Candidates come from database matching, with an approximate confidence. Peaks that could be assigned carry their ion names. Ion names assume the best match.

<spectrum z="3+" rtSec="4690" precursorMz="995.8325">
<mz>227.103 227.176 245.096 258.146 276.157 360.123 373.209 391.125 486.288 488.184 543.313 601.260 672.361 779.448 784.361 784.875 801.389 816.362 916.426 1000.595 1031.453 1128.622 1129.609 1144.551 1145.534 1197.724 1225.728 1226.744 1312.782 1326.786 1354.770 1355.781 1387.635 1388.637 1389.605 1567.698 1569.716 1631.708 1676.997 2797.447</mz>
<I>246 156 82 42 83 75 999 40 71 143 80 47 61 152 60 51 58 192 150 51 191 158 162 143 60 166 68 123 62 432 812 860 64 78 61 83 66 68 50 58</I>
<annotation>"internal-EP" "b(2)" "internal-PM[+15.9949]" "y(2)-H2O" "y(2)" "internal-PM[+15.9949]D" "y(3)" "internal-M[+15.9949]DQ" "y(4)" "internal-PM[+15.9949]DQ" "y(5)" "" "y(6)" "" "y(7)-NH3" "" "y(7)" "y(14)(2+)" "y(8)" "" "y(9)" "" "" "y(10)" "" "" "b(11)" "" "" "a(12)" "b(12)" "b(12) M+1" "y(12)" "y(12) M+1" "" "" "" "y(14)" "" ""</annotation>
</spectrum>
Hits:
1) LLTTFPRPVTVEPM[+15.9949]DQLDDEEGLPEK [almost certain]
Modified residues: oxidation on M14; Chemical formula: C131H209N31O46S; Theoretical neutral mass: 2984.4689 Da; Protein: Non-POU domain-containing octamer-binding protein (NONO, Q15233); Precursor neutral mass: 2984.476 Da; Order not fixed by the main ion series: T3-V11, P13-M14, D15-Q16, E25-K26

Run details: Species of origin: Homo sapiens. The sample: material: cultured colon cancer cells; method: Q Exactive LC-MS/MS. Fragmentation technique: HCD.